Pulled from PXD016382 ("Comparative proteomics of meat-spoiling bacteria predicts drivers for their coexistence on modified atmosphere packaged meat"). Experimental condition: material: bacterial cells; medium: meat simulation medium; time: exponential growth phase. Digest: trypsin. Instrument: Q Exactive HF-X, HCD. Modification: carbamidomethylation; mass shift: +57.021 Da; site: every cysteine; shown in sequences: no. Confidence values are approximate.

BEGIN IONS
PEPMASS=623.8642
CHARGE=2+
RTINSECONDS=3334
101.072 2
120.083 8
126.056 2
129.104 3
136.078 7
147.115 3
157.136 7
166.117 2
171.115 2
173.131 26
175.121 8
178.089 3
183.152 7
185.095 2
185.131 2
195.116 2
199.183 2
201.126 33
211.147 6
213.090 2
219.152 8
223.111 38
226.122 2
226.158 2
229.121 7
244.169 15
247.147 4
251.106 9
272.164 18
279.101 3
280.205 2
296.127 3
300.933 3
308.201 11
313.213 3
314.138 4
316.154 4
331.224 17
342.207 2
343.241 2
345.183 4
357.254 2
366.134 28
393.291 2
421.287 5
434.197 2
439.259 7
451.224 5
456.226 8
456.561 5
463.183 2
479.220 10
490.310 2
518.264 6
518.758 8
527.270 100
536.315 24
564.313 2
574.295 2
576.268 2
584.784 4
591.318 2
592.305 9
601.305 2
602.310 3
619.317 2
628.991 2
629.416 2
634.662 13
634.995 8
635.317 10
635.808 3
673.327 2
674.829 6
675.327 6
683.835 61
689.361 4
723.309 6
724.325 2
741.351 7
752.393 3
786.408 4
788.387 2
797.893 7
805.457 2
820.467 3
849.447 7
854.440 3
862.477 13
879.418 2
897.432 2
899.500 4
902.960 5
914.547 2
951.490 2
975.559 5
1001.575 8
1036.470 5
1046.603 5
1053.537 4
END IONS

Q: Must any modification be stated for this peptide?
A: The answer is no.

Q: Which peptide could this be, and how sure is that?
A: SLAIGDSIFVPK
Confidence in the match: 0.99

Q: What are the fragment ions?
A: {"y1": 147.115, "y2": 244.169, "y3": 343.241, "y4": 490.310, "y7": 805.457, "y8": 862.477, "y9": 975.559, "y10": 1046.603, "b2": 201.126, "b3": 272.164, "y1-H2O": 129.104, "y2-H2O": 226.158, "a2": 173.131, "imm(F)": 120.083}

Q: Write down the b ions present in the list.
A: b2 and b3.